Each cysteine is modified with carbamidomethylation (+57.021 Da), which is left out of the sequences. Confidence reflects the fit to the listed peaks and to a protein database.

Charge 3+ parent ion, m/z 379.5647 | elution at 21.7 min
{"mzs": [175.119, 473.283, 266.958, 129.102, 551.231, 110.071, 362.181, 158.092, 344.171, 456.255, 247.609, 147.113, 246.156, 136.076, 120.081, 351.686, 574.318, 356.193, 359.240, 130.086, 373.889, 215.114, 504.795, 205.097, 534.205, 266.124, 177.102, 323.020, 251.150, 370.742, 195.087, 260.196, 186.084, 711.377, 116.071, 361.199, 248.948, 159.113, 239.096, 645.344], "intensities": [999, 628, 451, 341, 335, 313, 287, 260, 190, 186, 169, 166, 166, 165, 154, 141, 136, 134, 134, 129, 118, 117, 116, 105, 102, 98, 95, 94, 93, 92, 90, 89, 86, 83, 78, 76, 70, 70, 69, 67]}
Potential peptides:
1) KLALHGQELK	secure, 99%
PTMs: none
Elemental formula: C51H89N15O14
Theoretical neutral mass: 1135.6713 Da
Precursor mass error: +0.8 ppm
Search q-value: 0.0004
From protein: Rna-binding protein nrd1 (A0A0F7SMR7)
Organism: Phaffia rhodozyma
Order not fixed by the main ion series: L2-L4, G6-E8
Marked peaks:
  147.113 y1
  260.196 y2
  574.318 y5
  711.377 y6
  356.193 y6^2
  504.795 y9^2
  129.102 y1-18
  130.086 y1-17
  373.889 parent-17^3
  110.071 H immonium

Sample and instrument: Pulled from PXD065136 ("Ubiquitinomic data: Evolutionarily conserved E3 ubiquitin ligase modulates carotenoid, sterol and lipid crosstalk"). The sample was prepared from Phaffia rhodozyma. The study asks how the E3 ubiquitin ligase PTR1 regulates carotenoid, sterol and lipid metabolism in the astaxanthin-producing yeast Xanthophyllomyces dendrorhous. Ubiquitinated peptides from wild-type strain CBS 6938 cells were compared with those from a PTR1-disrupted mutant. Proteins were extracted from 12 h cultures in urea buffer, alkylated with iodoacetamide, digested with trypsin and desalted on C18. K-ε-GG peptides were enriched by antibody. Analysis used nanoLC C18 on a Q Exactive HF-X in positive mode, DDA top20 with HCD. Sample details: strain: CBS 6938; material: cells; time: 12 h culture; extract: K-ε-GG ubiquitin remnant peptide enrichment. The enzyme used for digestion was trypsin. Fragmentation: HCD; instrument: Q Exactive HF-X.